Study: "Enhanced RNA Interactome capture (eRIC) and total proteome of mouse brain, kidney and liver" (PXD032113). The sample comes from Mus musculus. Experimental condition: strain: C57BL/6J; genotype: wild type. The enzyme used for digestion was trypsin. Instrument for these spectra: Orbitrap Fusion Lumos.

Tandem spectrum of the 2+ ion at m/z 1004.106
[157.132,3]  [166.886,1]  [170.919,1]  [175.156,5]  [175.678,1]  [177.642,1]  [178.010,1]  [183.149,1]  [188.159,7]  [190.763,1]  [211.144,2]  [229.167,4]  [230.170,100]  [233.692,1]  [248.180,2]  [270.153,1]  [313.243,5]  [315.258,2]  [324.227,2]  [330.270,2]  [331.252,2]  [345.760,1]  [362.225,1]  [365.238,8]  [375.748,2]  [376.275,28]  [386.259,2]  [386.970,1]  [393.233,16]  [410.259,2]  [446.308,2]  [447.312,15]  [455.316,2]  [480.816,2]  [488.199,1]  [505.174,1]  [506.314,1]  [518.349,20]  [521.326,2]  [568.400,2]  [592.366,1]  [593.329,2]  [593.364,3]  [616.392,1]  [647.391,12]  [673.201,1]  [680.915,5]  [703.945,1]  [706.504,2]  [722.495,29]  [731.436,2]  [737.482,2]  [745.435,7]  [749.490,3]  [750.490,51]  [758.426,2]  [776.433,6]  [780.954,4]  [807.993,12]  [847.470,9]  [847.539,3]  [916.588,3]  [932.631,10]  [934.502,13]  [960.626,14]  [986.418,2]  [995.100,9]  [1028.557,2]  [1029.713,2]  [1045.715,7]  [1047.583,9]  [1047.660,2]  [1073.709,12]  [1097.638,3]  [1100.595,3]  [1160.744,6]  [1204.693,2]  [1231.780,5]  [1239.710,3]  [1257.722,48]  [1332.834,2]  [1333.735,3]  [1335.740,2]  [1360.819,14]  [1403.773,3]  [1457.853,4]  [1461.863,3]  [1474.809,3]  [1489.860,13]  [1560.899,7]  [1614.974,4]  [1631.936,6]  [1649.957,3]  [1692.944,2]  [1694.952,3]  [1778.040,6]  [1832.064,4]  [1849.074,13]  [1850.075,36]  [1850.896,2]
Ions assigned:
y1	376.275
y2	447.312
y3	518.349
y4	647.391
y5	776.433
y6	847.470
y7	934.502
y8	1047.583
y10	1257.722
y11	1614.974
y11++	807.993
b1	393.233
b2	750.490
b3	847.539
b4	960.626
b5	1073.709
b6	1160.744
b7	1231.780
b7++	616.392
b8	1360.819
b8++	680.915
b9	1489.860
b9++	745.435
b10	1560.899
b10++	780.954
b11	1631.936
y5-H2O	758.426
y10-H2O	1239.710
a1	365.238
a2	722.495
a4	932.631
a5	1045.715
a8	1332.834
a9	1461.863
p-H2O++	995.100
int. PL-CO	183.149
int. PL	211.144
int. PLL	324.227
int. K[TMT6plex]P	455.316
int. K[TMT6plex]PL	568.400
intact tag	230.170
Best hit: [TMT6plex]-YK[TMT6plex]PLLSAEEAAK[TMT6plex] (prob. 99%)
Mods: a TMT 6/10/11-plex tag on the N-terminus, a TMT 6/10/11-plex tag on K2 and a TMT 6/10/11-plex tag on K12
Formula: C84[13C]12H158N17[15N]3O25
Calculated monoisotopic mass: 2006.2021 Da
Matched intensity: 74%
Bonds covered: 11 of 11
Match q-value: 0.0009